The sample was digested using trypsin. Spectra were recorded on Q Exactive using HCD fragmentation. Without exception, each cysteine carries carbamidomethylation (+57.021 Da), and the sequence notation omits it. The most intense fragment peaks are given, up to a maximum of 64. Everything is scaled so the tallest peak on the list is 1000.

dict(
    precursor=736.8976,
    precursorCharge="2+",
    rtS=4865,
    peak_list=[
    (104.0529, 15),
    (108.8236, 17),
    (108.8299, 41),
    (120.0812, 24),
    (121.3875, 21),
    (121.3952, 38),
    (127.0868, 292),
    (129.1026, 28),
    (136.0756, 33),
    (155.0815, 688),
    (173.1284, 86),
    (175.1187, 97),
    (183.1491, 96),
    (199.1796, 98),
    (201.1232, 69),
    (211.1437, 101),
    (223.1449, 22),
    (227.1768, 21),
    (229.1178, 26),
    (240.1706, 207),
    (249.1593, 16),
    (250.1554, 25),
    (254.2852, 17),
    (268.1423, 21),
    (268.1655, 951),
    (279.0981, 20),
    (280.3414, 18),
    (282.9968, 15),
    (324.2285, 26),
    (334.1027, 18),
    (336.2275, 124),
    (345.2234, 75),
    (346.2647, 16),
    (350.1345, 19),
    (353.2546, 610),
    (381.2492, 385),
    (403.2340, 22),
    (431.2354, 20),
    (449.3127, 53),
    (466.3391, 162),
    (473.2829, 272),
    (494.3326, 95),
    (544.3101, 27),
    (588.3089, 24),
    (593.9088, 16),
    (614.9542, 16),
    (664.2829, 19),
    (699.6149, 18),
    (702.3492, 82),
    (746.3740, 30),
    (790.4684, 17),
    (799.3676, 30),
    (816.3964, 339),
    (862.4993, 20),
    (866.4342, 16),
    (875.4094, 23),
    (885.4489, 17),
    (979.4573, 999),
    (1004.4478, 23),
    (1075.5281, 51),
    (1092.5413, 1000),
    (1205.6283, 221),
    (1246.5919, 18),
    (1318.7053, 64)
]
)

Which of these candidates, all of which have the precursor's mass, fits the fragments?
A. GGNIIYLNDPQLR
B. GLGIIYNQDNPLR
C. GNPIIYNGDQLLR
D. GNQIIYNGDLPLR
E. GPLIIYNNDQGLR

E, GPLIIYNNDQGLR.

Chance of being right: 99%
Labelled peaks: {"y9": 1092.5413, "y8": 979.4573, "b3": 268.1655, "b2": 155.0815, "a4": 353.2546, "b4": 381.2492, "y7": 816.3964, "a2": 127.0868, "y4": 473.2829, "y10": 1205.6283, "a3": 240.1706, "a5": 466.3391, "int(PL)": 211.1437, "int(LI-CO)": 199.1796, "y1": 175.1187, "int(PL-CO)": 183.1491, "b5": 494.3326, "y6": 702.3492, "y3": 345.2234, "y11": 1318.7053, "immonium Y": 136.0756, "y7-NH3": 799.3676, "int(PLI)": 324.2285, "b3-H2O": 250.1554, "y5": 588.3089, "int(LI)": 227.1768}